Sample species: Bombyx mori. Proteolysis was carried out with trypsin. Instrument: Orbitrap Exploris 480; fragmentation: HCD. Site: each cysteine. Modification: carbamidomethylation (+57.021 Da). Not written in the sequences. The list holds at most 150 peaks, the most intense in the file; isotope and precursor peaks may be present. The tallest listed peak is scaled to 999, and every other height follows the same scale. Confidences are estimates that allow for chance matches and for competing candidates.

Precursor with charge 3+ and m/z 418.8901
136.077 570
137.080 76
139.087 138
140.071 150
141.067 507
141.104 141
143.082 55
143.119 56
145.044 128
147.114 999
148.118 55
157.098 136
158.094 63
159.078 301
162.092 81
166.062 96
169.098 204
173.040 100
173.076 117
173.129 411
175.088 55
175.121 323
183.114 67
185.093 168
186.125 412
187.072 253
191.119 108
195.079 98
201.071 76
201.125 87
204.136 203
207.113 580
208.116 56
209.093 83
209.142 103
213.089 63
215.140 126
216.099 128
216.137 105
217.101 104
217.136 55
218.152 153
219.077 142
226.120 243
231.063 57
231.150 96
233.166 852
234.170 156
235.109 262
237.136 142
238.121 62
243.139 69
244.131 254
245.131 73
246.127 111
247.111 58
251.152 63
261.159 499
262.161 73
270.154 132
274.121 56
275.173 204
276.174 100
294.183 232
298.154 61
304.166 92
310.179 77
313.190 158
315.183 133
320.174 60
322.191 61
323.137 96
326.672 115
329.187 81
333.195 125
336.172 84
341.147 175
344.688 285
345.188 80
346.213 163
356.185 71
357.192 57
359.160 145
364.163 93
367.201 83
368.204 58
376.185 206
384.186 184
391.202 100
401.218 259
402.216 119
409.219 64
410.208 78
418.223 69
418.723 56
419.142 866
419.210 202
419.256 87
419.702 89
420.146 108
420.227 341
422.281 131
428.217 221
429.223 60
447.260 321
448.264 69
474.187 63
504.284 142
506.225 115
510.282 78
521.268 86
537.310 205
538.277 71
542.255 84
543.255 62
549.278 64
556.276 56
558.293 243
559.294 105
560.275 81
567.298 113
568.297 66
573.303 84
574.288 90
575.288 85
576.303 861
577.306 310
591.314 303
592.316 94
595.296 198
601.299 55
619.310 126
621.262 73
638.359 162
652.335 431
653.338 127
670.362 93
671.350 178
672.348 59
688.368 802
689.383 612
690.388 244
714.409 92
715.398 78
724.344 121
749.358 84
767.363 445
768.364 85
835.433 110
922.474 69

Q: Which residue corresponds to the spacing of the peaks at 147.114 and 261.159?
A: The distance between the peaks is 114.045, which fits the residue mass of asparagine (N), 114.043.

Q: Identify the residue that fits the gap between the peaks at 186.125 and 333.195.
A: The difference is 147.070, which corresponds to phenylalanine (F), residue mass 147.068.

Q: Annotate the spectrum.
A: y1 = 147.114 | y2 = 261.159 | y3 = 376.185 | y4 = 504.284 | y5 = 591.314 | y6 = 688.368 | y6 2+ = 344.688 | y7 = 835.433 | y8 = 922.474 | b2 = 186.125 | b3 = 333.195 | b5 = 567.298 | y2-NH3 = 244.131 | y3-NH3 = 359.160 | y5-H2O = 573.303 | y5-NH3 = 574.288 | y6-H2O = 670.362 | y6-NH3 2+ = 336.172 | y7-H2O 2+ = 409.219 | b2-NH3 = 169.098 | b3-H2O = 315.183 | b3-H2O 2+ = 158.094 | b4-H2O = 402.216 | int PSK = 313.190 | int PSKD = 428.217 | y1 13C = 148.118 | y2 13C = 262.161 | y6 2+ 13C = 345.188 | int PSKD 13C = 429.223 | b5 13C = 568.297 | y5 13C = 592.316

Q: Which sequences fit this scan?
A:
1) GKFSFPSKDNK, probability 99%
Probably co-isolated: FLETAGAK/2 at m/z 418.73, with y2 = 218.152 | y3 = 275.173 | y4 = 346.213 | y5 = 447.260 | y6 = 576.303 | b6 = 619.310